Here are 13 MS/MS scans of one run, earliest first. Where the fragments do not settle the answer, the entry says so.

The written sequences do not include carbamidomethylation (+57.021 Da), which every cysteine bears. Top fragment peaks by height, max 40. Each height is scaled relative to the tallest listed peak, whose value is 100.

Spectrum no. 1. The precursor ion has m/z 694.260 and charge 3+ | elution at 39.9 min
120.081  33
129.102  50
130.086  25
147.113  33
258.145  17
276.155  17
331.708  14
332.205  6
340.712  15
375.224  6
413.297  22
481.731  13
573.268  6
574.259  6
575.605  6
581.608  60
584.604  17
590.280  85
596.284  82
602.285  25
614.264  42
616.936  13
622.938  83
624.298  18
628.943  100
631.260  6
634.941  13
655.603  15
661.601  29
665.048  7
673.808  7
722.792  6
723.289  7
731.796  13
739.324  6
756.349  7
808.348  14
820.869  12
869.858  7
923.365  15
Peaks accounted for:
120.081,imm F
129.102,y1-H2O
130.086,y1-NH3
147.113,y1
258.145,y2-H2O
276.155,y2
340.712,b6-H3PO4^2
413.297,b3
624.298,y5
661.601,p-H3PO4^3
739.324,y6
808.348,y7-H3PO4
923.365,y8-H3PO4
Likeliest peptide: KRKPS[Phospho]TS[Phospho]DDS[Phospho]DSNFEK
Confidence in the match: 55%
Could also be: KRKPST[Phospho]S[Phospho]DDS[Phospho]DSNFEK (prob. 40%); KRKPS[Phospho]T[Phospho]SDDS[Phospho]DSNFEK (prob. 5%)
Source protein: DNA topoisomerase 2-alpha (TOP2A, P11388)

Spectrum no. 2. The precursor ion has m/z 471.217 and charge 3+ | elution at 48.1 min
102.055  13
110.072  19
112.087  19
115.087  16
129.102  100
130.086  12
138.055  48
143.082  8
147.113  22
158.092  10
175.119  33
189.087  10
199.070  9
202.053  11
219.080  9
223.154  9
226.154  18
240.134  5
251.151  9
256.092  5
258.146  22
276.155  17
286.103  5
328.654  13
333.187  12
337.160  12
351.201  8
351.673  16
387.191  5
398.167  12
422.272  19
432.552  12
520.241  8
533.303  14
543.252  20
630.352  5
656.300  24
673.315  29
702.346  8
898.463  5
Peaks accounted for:
102.055,imm E
129.102,y1-H2O
130.086,y1-NH3
147.113,y1
219.080,b2
258.146,y2-H2O
276.155,y2
337.160,y7^2
398.167,internal PAGGD
673.315,y7
898.463,y9
Likeliest peptide: AM[Oxidation]LT[Phospho]PKPAGGDEK as its M+1 isotope
Confidence in the match: 85%
Modified residues: oxidation on M2 and phosphorylation on T4; Molecular formula: C56H96N15O23PS; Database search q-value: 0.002; Source protein: Proliferation marker protein Ki-67 (MKI67, P46013); Order taken from the database: A1-M2, L3-T4, P5-K6, P7-D11

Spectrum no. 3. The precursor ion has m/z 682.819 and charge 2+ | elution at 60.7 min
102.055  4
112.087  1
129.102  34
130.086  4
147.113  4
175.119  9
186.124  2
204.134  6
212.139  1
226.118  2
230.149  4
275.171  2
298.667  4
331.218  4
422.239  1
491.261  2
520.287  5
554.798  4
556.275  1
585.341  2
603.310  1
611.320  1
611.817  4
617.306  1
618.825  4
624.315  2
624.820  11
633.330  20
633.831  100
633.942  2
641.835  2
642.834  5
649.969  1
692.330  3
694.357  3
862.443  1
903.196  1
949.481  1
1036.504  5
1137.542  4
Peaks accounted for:
129.102,y1-H2O
130.086,y1-NH3
147.113,y1
186.124,y2-H2O
204.134,y2
212.139,b2-H2O
230.149,b2
275.171,y3
422.239,y4
491.261,y5-H3PO4
633.330,p-H3PO4^2
633.831,p-H3PO4^2+i
692.330,y7-H3PO4
862.443,y9-H3PO4
1036.504,y11-H3PO4
1137.542,y12-H3PO4
Likeliest peptide: KTSSGLSNS[Phospho]FAGK as its M+1 isotope
Confidence in the match: 80%
Could also be: KTSSGLS[Phospho]NSFAGK as its M+1 isotope (prob. 15%)
Source protein: Sentrin-specific protease 1 (SENP1, Q9P0U3)

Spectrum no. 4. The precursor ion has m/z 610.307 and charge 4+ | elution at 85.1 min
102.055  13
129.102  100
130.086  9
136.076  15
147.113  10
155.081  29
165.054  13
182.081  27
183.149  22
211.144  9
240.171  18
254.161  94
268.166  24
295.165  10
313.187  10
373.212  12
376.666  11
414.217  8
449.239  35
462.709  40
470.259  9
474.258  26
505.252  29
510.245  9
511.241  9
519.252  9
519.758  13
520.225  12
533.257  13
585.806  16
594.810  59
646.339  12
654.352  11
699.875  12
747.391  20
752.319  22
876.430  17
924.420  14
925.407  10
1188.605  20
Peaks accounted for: no ion series assigned
Likeliest peptide: unidentified

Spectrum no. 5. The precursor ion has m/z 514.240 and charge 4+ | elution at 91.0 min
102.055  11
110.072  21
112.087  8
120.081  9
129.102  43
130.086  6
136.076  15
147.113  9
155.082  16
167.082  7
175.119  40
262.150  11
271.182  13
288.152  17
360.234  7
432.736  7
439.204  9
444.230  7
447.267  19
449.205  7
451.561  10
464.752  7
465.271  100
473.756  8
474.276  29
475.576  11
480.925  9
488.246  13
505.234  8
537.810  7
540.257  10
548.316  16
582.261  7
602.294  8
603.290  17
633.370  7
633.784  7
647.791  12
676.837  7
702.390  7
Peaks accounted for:
102.055,imm E
110.072,imm H
112.087,imm R-NH3
120.081,imm F
175.119,y1
360.234,y3
447.267,y4
451.561,y13^3
464.752,y9-H2O^2
473.756,y9^2
505.234,b9-H3PO4^2
548.316,y5
582.261,b11-H3PO4^2
603.290,b5-H3PO4
647.791,b12-H3PO4^2
676.837,y13^2
Likeliest peptide: RTFS[Phospho]EPGDHPGMLTSGKR as its M+1 isotope
Confidence in the match: 60%
Could also be: RT[Phospho]FSEPGDHPGMLTSGKR as its M+1 isotope (prob. 25%)
Source protein: Uridine-cytidine kinase 1 (UCK1, Q9HA47)

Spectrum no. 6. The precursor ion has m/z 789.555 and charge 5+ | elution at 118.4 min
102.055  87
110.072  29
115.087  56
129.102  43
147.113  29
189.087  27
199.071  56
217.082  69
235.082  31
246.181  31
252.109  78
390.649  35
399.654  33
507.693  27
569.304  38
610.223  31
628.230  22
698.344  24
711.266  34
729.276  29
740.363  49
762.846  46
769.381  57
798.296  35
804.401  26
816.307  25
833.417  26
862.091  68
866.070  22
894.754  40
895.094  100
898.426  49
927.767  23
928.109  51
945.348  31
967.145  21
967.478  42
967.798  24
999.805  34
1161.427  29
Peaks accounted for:
102.055,imm E
110.072,imm H
129.102,y1-H2O
147.113,y1
189.087,internal ST
199.071,internal SE-H2O
217.082,internal SE
235.082,b2-NH3
246.181,y2
252.109,b2
399.654,b8-H2O^2
507.693,b10-H2O^2
569.304,y5
610.223,b6-H2O
628.230,b6
698.344,y6
711.266,b7-H2O
729.276,b7
762.846,y14^2
769.381,y7
798.296,b8-H2O
816.307,b8
894.754,y24^3
895.094,y24^3+i
898.426,y8
927.767,y25^3
928.109,y25^3+i
945.348,b9
999.805,y27^3
1161.427,b11
Likeliest peptide: NHSDSSTSESEVSSVS[Phospho]PLKNKHPDEDAVEAEGHEVK as its M+2 isotope
Confidence in the match: 55%
Could also be: NHSDSSTSESEVSS[Phospho]VSPLKNKHPDEDAVEAEGHEVK as its M+2 isotope (prob. 15%); NHSDSSTSESEVS[Phospho]SVSPLKNKHPDEDAVEAEGHEVK as its M+2 isotope (prob. 15%)
Source protein: Serine/threonine-protein phosphatase 4 regulatory subunit 2 (PPP4R2, Q9NY27)

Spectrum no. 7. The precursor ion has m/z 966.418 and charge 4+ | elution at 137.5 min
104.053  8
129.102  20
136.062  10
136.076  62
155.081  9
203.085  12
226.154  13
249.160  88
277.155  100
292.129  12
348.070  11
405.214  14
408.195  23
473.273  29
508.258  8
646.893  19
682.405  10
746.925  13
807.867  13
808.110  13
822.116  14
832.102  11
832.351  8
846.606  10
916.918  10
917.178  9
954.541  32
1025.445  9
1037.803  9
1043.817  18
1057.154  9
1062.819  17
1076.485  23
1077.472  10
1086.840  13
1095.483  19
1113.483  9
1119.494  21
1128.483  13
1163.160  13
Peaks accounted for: no ion series assigned
Likeliest peptide: unidentified

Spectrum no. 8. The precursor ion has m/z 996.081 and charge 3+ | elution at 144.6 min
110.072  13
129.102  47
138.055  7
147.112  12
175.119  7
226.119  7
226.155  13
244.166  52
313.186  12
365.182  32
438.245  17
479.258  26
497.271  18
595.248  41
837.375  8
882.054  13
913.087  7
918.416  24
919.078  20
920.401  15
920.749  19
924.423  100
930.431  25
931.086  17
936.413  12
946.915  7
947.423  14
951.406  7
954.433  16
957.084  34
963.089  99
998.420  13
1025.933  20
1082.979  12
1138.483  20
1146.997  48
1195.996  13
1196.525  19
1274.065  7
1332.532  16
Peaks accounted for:
110.072,imm H
129.102,y1-H2O
147.112,y1
226.155,y2-H2O
244.166,y2
313.186,y3-H3PO4
438.245,b4
497.271,y5-H3PO4
595.248,y5
837.375,y7
936.413,b9-H2O
954.433,b9
963.089,p-H3PO4^3
1025.933,b18-H3PO4^2
1146.997,b20-H3PO4^2
1195.996,b20^2
Likeliest peptide: KTAHNSEADLEES[Phospho]FNEHELEPSS[Phospho]PK as its M+1 isotope
Confidence in the match: 60%
Could also be: KTAHNS[Phospho]EADLEESFNEHELEPSS[Phospho]PK as its M+1 isotope (prob. 30%)
Source protein: PHD finger protein 6 (PHF6, Q8IWS0)

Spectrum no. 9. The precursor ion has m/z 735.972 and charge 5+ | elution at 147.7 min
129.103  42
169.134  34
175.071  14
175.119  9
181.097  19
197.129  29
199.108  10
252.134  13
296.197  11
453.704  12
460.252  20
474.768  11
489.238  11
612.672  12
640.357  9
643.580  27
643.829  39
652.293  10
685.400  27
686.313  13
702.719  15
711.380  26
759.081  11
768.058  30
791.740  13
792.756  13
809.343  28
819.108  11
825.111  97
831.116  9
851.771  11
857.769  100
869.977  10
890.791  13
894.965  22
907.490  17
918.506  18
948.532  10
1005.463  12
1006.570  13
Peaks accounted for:
175.071,b2
175.119,y1
296.197,internal PVV
453.704,b8^2
460.252,y4
685.400,y6
768.058,y20^3
791.740,y21^3
809.343,b7
857.769,y23^3
890.791,y24^3
907.490,b9-H3PO4
1005.463,b9
Likeliest peptide: SSVKT[Phospho]PEPVVPTAPELRPSTSTDRPVT[Phospho]PKPTSR as its M+1 isotope
Confidence in the match: 40%
Could also be: SSVKT[Phospho]PEPVVPTAPELRPS[Phospho]TSTDRPVTPKPTSR as its M+1 isotope (prob. 10%); SSVKT[Phospho]PEPVVPTAPELRPSTS[Phospho]TDRPVTPKPTSR as its M+1 isotope (prob. 10%); SSVKT[Phospho]PEPVVPT[Phospho]APELRPSTSTDRPVTPKPTSR as its M+1 isotope (prob. 5%)

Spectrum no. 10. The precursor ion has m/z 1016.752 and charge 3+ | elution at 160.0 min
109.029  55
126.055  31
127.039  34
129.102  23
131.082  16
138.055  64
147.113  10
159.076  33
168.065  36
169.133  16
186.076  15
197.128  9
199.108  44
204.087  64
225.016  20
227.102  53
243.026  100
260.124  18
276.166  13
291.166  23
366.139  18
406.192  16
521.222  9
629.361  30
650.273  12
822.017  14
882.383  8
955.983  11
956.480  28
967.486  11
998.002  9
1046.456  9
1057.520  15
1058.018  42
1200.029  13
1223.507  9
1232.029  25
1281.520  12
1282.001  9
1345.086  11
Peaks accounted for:
129.102,y1-H2O
131.082,a2
147.113,y1
159.076,b2
260.124,b3
291.166,y3
406.192,y4
521.222,y5
1046.456,y10-H3PO4
1232.029,y22-H3PO4^2
1345.086,y24-H3PO4^2
Likeliest peptide: SATPEPVTDNRDVEDM[Oxidation]ELS[Phospho]DVEDDGSK as its M+2 isotope
Confidence in the match: 85%
Modified residues: oxidation on M16 and phosphorylation on S19; Molecular formula: C118H189N32O58PS; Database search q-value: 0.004; Source protein: Regulation of nuclear pre-mRNA domain-containing protein 2 (RPRD2, Q5VT52); Order taken from the database: S1-A2, P4-E22, G25-S26

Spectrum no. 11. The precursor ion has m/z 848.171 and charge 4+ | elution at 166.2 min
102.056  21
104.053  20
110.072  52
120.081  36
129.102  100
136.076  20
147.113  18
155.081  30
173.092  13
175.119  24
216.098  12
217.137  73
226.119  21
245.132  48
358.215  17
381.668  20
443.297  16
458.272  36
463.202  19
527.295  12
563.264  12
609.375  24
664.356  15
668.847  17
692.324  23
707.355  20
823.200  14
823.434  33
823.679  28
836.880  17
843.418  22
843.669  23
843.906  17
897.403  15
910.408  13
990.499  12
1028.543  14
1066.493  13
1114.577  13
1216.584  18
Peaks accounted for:
104.053,imm M
110.072,imm H
120.081,imm F
136.076,imm Y
175.119,y1
216.098,internal GGT
358.215,internal PIF
381.668,y6^2
458.272,y4
463.202,y7^2
527.295,y5-H3PO4
563.264,y9^2
664.356,y6-H3PO4
843.418,p-NH3^4
843.669,p-NH3^4+i
1028.543,y19-H3PO4^2
1114.577,y21-H3PO4^2
Likeliest peptide: KLNTTTMSNATANSSIRPIFGGTVYHS[Phospho]PVSR as its M+2 isotope
Confidence in the match: 85%
Modified residues: phosphorylation on S27; Molecular formula: C142H232N43O49PS; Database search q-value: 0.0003; Source protein: Protein regulator of cytokinesis 1 (PRC1, O43663); Order taken from the database: K1-G22, T23-V24, H26-S27, P28-S30

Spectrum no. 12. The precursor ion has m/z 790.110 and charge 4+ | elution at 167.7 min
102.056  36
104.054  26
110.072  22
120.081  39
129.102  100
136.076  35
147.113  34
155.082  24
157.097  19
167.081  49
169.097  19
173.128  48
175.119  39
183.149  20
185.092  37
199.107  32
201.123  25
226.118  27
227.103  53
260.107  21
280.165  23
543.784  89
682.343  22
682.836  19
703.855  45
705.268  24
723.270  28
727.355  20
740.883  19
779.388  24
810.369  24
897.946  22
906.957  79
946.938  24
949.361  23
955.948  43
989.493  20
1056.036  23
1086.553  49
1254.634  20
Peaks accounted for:
102.056,imm E
104.054,imm M
110.072,imm H
120.081,imm F
129.102,y1-H2O
147.113,y1
155.082,internal PG
157.097,internal SP-CO
167.081,internal SP-H2O
169.097,internal PA
173.128,internal SL-CO
185.092,internal SP
199.107,internal TP
201.123,internal SL
227.103,internal PE
260.107,b2
543.784,y10^2
705.268,b7-H2O
723.270,b7
779.388,y15-H3PO4^2
906.957,y18-H3PO4^2
946.938,y18-H2O^2
949.361,b9
955.948,y18^2
989.493,y9
1086.553,y10
1254.634,y12
Likeliest peptide: MQN[Deamidated]GFGSPEPSLPGTPHS[Phospho]PAPPSGGTWKEK as its M+1 isotope
Confidence in the match: 90%
Modified residues: deamidation on N3 and phosphorylation on S18; Molecular formula: C136H203N36O47PS; Source protein: Zinc finger protein 687 (ZNF687, Q8N1G0); Order taken from the database: M1-Q2, N3-S7, P8-E9, P10-L12, P13-S18, P19-A20, P22-E29

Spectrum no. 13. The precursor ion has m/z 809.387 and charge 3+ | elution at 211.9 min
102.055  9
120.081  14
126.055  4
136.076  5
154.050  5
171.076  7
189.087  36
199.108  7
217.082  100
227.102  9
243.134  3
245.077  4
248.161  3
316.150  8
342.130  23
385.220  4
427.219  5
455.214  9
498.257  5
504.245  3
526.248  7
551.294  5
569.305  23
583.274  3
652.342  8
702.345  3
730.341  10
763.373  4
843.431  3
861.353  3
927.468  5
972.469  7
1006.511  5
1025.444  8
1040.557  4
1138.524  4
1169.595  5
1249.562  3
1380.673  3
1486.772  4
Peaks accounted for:
102.055,imm E
120.081,imm F
189.087,a2
199.108,internal PE-CO
217.082,b2
227.102,internal PE
243.134,internal IE
245.077,internal ED
248.161,y2
316.150,b3
342.130,internal PED
385.220,y3
455.214,internal EVPE
526.248,internal PEDLA
551.294,y5-H2O
569.305,y5
583.274,internal PEDLAG
652.342,y6-H3PO4
861.353,y7-NH3
927.468,y8-H3PO4
1006.511,y18-H3PO4^2
1025.444,y8
1040.557,y9-H3PO4
1138.524,y9
1169.595,y10-H3PO4
1249.562,y10-H2O
1486.772,y13-H3PO4
Likeliest peptide: SEVPEDLAGFIELFQT[Phospho]PSHTK as its M+1 isotope
Confidence in the match: 98%
Modified residues: phosphorylation on T16; Molecular formula: C106H162N25O38P; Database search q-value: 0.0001; Source protein: Proliferation marker protein Ki-67 (MKI67, P46013); Order taken from the database: S1-E2, P4-E12, F14-T16, P17-S18, T20-K21

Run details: Sample source (organism): Homo sapiens. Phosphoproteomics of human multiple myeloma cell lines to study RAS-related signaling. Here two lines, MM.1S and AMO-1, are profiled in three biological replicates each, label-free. Experimental condition: health: multiple myeloma; strain: MM.1S; extract: phosphopeptide enrichment (Fe3+-IMAC). Protease for the digest: trypsin. Spectra were recorded on Q Exactive Plus using HCD fragmentation.